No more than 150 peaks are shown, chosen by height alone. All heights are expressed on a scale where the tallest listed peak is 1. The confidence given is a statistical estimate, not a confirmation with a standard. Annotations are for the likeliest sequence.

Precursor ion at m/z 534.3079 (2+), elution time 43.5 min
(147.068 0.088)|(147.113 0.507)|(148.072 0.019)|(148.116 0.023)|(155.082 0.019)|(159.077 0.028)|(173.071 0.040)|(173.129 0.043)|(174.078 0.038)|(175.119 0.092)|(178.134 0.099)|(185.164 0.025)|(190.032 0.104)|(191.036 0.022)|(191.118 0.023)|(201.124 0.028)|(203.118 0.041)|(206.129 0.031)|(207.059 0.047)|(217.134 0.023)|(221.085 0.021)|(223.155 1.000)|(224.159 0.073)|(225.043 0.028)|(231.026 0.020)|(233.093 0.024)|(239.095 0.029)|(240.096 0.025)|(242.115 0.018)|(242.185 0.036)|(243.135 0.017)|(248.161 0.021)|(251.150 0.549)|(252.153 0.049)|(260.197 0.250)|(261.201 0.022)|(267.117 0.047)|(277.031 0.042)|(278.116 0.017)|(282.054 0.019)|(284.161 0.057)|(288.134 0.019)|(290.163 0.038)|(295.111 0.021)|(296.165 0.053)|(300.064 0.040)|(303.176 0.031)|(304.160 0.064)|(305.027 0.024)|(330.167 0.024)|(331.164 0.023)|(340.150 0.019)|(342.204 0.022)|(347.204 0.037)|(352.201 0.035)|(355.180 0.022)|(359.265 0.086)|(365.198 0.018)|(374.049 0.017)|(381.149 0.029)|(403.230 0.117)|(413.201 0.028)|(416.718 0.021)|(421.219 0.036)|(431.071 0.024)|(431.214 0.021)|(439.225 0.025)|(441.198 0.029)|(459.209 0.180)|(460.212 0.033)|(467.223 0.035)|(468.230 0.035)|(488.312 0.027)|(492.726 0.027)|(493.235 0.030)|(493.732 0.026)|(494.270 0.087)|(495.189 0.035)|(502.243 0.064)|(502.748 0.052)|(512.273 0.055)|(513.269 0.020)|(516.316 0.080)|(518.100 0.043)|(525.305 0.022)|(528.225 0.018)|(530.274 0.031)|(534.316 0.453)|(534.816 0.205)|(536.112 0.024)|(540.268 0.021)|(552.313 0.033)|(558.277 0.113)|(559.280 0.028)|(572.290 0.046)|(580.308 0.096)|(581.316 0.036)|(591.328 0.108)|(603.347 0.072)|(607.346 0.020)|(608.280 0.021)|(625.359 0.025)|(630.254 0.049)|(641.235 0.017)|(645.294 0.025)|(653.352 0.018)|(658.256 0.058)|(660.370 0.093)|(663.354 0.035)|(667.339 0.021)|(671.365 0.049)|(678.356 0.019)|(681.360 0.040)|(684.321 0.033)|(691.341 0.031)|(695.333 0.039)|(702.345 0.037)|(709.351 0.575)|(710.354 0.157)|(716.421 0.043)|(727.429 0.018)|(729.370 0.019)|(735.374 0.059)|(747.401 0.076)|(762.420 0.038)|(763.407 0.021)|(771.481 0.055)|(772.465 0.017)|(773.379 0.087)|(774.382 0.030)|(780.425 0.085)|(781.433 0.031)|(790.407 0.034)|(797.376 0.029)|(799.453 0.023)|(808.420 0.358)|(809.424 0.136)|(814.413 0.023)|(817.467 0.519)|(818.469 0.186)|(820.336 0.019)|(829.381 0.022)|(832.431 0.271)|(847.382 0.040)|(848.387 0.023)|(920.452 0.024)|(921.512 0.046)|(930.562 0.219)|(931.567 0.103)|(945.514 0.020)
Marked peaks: a2 (223.155), b6 (709.351), b2 (251.150), y7 (817.467), y1 (147.113), b7 (808.420), y2 (260.197), y8 (930.562), y7 iso1 (818.469), TS[+27.9949]LE internal (459.209), b6 iso1 (710.354), b7 iso1 (809.424), y8 iso1 (931.567), b5 (580.308), y3 (359.265), a7 (780.425), a2 iso1 (224.159), b2 iso1 (252.153), b8 (921.512), y6 (716.421), a6 (681.360), b5 iso1 (581.316), y2-H2O (242.185), b3 (352.201), b4 (467.223), b7-H2O (790.407), a5 (552.313), TS[+27.9949]LE internal iso1 (460.212), a7 iso1 (781.433), b6-H2O (691.341), y4 (488.312), ITS[+27.9949] internal (330.167), y1 iso1 (148.116), y7-H2O (799.453), LEV internal (342.204), precursor-H2O^2+ (525.305), y2 iso1 (261.201), b6^2+ (355.180), LE internal (243.135)
ID: HITS[+27.9949]LEVIK (leaning)

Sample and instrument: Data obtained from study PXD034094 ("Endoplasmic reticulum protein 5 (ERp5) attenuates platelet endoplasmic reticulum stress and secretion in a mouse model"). Sample origin: Mus musculus. The study asks how loss of the intracellular protein disulphide isomerase ERp5 (Pdia6) affects platelet ER stress and secretion, using mice with a platelet-specific ERp5 knockout (Pf4Cre+/ERp5fl/fl) and wild-type controls. Platelet lysates and thrombin-activated releasates were profiled by label-free proteomics. Washed mouse platelets stimulated with thrombin (0.5 U/ml, 5 min); releasate and pellet lysed in SDC, reduced, alkylated, trypsin-digested, StageTip cleanup; nanoLC C18 50 cm, 70 min gradient, Orbitrap DDA top-20 HCD. Proteins were proteolysed with trypsin. MS2 spectra: HCD, acquired on Q Exactive HF.